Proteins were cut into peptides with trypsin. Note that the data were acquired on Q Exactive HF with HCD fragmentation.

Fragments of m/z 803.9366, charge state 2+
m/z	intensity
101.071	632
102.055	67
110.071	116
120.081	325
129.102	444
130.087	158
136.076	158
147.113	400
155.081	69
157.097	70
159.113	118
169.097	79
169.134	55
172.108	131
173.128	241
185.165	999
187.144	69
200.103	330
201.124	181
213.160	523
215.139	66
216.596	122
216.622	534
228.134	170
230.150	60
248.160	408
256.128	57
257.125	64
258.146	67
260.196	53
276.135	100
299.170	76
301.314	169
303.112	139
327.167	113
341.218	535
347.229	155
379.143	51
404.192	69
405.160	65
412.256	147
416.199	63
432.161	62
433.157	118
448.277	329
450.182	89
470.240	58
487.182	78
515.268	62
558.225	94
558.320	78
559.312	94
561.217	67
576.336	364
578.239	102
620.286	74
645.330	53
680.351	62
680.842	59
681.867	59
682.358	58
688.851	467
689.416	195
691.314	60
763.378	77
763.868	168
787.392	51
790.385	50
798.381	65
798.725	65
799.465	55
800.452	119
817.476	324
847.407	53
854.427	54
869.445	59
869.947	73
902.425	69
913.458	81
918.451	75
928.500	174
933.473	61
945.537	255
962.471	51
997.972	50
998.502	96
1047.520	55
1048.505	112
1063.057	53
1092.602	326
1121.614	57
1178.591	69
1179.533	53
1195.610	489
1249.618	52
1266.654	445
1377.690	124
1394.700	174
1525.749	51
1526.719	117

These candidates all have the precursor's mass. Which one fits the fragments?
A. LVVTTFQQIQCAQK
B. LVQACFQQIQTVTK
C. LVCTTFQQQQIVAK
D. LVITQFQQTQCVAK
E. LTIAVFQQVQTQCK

It is B, LVQACFQQIQTVTK. Matches among the b and y ions: 3 for A, 18 for B, 3 for C, 3 for D and 3 for E.

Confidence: 0.99
Peak annotations: y1 = 147.113; y2 = 248.160; y3 = 347.229; y4 = 448.277; y5 = 576.336; y6 = 689.416; y7 = 817.476; y8 = 945.537; y9 = 1092.602; y10 = 1195.610; y11 = 1266.654; y12 = 1394.700; b2 = 213.160; b3 = 341.218; b4 = 412.256; b5 = 515.268; b7 = 790.385; b8 = 918.451; y1-18 = 129.102; y1-17 = 130.087; y2-18 = 230.150; y5-18 = 558.320; y5-17 = 559.312; y7-18 = 799.465; y7-17 = 800.452; y8-17 = 928.500; y10-17 = 1178.591; y11-17 = 1249.618; y12-17 = 1377.690; y12-18(2+) = 688.851; a2 = 185.165; QA-28 internal = 172.108; TV-28 internal = 173.128; QA internal = 200.103; TV internal = 201.124; VQ internal = 228.134; QQ internal = 257.125; FQ internal = 276.135; VQA internal = 299.170; QAC internal = 303.112; CFQ internal = 379.143; FQQ internal = 404.192; QACF internal = 450.182; imm(Q) = 101.071; imm(F) = 120.081